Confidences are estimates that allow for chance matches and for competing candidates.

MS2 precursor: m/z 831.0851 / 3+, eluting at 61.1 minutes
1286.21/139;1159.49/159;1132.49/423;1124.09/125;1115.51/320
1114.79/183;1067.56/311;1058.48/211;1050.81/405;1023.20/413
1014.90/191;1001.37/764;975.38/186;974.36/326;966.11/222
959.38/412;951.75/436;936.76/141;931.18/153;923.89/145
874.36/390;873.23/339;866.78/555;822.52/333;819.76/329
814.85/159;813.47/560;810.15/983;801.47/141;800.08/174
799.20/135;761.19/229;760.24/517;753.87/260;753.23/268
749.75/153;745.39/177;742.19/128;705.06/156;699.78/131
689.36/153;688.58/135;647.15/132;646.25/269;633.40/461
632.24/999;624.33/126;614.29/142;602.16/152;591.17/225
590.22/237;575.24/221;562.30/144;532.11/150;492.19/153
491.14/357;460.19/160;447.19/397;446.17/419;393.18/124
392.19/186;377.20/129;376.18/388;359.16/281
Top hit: [TMT6plex]-DAGEC[Carbamidomethyl]VIC[Carbamidomethyl]LEELLQGDTIAR
P(correct): 90%
Not ruled out: none in contention
Formula: C101[13C]4H176N27[15N]O37S2
Mass error: +1.5 ppm
Explained intensity: 37%
Protein match: E3 ubiquitin-protein ligase ZNRF1 (ZNRF1, Q8ND25)
Organism: Homo sapiens
Observed mass: 2490.233 Da
Assignments:
1286.21/139 [unassigned];1159.49/159 [b19++];1132.49/423 [unassigned];1124.09/125 [unassigned];1115.51/320 [y10]
1114.79/183 [unassigned];1067.56/311 [unassigned];1058.48/211 [unassigned];1050.81/405 [unassigned];1023.20/413 [unassigned]
1014.90/191 [unassigned];1001.37/764 [unassigned];975.38/186 [b7 isotope];974.36/326 [b7];966.11/222 [unassigned]
959.38/412 [b15++];951.75/436 [unassigned];936.76/141 [unassigned];931.18/153 [unassigned];923.89/145 [unassigned]
874.36/390 [unassigned];873.23/339 [y8];866.78/555 [b13++];822.52/333 [unassigned];819.76/329 [unassigned]
814.85/159 [unassigned];813.47/560 [unassigned];810.15/983 [b12++];801.47/141 [unassigned];800.08/174 [unassigned]
799.20/135 [unassigned];761.19/229 [y7 isotope];760.24/517 [y7];753.87/260 [unassigned];753.23/268 [b11++]
749.75/153 [unassigned];745.39/177 [unassigned];742.19/128 [unassigned];705.06/156 [unassigned];699.78/131 [unassigned]
689.36/153 [unassigned];688.58/135 [unassigned];647.15/132 [unassigned];646.25/269 [unassigned];633.40/461 [y6 isotope]
632.24/999 [y6];624.33/126 [unassigned];614.29/142 [unassigned];602.16/152 [b4];591.17/225 [unassigned]
590.22/237 [unassigned];575.24/221 [y5];562.30/144 [unassigned];532.11/150 [unassigned];492.19/153 [unassigned]
491.14/357 [unassigned];460.19/160 [y4];447.19/397 [unassigned];446.17/419 [unassigned];393.18/124 [unassigned]
392.19/186 [unassigned];377.20/129 [unassigned];376.18/388 [unassigned];359.16/281 [y3]

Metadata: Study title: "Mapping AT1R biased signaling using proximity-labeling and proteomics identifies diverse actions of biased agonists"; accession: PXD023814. The origin of the sample is Homo sapiens. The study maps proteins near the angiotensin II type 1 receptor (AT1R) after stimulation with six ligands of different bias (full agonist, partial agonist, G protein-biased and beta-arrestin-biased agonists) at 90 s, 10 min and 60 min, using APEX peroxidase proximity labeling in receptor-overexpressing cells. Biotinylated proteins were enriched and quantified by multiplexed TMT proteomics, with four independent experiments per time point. Experimental condition: material: cells (streptavidin-enriched proximity-labeled proteins); genotype: doxycycline-inducible AT1R-APEX overexpression; extract: biotin-streptavidin enrichment; method: TMT multiplexed labeling, Orbitrap. Cleaved with trypsin. Precursors were fragmented using CID. Fragment masses are of low resolution, good to about 0.5 m/z.